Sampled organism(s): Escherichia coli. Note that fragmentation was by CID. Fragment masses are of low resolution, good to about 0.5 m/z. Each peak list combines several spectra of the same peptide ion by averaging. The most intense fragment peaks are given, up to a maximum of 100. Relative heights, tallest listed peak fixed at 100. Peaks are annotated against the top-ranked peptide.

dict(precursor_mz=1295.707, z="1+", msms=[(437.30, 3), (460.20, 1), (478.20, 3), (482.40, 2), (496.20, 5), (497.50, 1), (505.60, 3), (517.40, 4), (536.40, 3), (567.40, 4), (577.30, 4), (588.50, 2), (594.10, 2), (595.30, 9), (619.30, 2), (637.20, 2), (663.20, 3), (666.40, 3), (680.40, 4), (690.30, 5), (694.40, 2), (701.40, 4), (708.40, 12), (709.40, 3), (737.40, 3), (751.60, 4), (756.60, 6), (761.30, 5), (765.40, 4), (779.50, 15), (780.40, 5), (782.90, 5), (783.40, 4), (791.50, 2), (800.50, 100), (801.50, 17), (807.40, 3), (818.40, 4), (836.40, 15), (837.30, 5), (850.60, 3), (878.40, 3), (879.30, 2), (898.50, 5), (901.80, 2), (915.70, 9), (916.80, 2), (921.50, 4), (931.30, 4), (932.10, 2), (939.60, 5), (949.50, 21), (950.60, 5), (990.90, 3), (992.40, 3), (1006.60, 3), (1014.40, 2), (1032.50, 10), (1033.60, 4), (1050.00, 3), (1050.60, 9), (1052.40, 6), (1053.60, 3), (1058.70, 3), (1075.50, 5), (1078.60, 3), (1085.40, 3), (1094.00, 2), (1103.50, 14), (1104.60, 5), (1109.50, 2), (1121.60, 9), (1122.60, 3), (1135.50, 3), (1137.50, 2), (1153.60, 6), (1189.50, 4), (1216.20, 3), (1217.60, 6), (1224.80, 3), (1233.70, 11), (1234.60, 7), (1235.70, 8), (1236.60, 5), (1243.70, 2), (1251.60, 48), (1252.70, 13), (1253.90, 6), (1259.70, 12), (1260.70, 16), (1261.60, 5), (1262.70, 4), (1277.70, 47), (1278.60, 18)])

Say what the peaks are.
y(8) = 800.50, b(6) = 595.30, b(7) +L = 708.40, b(8) +A = 779.50, b(9) +G = 836.40, b(10) +L = 949.50, b(11) +T = 1050.60, b(12) +A = 1121.60, b(11)-H2O = 1032.50, b(12)-H2O = 1103.50, precursor-H2O = 1277.70, b(7) 13C = 709.40, b(8) 13C = 780.40, y(8) 13C = 801.50, b(9) 13C = 837.30, b(10) 13C = 950.60, b(11)-H2O 13C = 1033.60, b(12)-H2O 13C = 1104.60, b(12) 13C = 1122.60

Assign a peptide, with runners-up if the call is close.
AATHDVLAGLTAR (99%)

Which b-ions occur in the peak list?
b6, b7, b8, b9, b10, b11 and b12.